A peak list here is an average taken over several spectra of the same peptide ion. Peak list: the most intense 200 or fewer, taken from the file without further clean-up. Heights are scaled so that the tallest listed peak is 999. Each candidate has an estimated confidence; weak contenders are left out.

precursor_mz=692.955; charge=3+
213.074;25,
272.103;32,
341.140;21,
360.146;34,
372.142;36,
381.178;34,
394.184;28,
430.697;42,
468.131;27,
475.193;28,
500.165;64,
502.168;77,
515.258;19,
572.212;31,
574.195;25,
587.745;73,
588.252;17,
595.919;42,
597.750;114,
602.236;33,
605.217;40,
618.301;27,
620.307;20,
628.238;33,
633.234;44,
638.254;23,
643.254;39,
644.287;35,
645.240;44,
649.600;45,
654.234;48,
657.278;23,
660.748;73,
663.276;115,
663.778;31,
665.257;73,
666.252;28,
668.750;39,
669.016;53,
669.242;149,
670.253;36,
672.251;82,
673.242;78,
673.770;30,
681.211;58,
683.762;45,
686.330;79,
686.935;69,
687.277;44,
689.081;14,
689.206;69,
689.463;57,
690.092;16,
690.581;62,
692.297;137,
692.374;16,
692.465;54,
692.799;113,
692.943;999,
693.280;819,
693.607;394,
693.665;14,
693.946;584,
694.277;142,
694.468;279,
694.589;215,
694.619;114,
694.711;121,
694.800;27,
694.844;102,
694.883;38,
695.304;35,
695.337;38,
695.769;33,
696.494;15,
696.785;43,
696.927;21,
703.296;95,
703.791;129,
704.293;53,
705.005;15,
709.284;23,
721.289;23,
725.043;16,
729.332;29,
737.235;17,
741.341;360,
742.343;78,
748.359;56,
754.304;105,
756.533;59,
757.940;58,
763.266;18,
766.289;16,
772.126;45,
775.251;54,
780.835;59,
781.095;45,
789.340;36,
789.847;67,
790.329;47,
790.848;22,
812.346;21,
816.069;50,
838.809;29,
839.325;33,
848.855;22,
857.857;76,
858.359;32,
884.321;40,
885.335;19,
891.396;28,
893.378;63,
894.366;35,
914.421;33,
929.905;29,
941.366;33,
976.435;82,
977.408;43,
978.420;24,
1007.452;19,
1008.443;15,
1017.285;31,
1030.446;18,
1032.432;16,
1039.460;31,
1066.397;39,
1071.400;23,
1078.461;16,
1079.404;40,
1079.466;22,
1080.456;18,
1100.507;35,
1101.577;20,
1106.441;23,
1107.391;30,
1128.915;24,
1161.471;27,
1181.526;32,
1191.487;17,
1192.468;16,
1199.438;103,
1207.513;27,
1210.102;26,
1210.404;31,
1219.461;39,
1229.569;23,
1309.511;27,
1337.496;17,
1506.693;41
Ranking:
1) MC[Carbamidomethyl]AHATPN[Deamidated]GEEHPENPER 0.99
Modified residues: carbamidomethylation on C2 and deamidation on N8
Formula: C83H125N27O32S2
Calculated mass: 2075.8425 Da
Fragment matches: 341.140 [internal PEN]; 381.178 [internal AHAT]; 430.697 [y7-H2O++]; 500.165 [b4]; 515.258 [y4]; 595.919 [y16+++]; 644.287 [y5]; 654.234 [b6-H2O]; 668.750 [b12++]; 672.251 [b6]; 686.935 [p-H2O+++]; 687.277 [p-H2O+++ iso1]; 692.943 [p+++]; 693.280 [p+++ iso1]; 693.607 [p+++ iso2]; 693.946 [p+++ iso3]; 703.296 [y12++]; 703.791 [y12++ iso1]; 704.293 [y12++ iso2]; 741.341 [y6]; 742.343 [y6 iso1]; 780.835 [y14-NH3++]; 789.340 [y14++]; 789.847 [y14++ iso1]; 838.809 [b15++]; 848.855 [y15-H2O++]; 857.857 [y15++]; 858.359 [y15++ iso1]; 884.321 [b8]; 885.335 [b8 iso1]; 893.378 [y16++]; 941.366 [b9]; 1007.452 [y8]; 1008.443 [y8 iso1]; 1199.438 [b11]

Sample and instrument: organism=Zea mays. Tandem mass spectra were obtained by CID.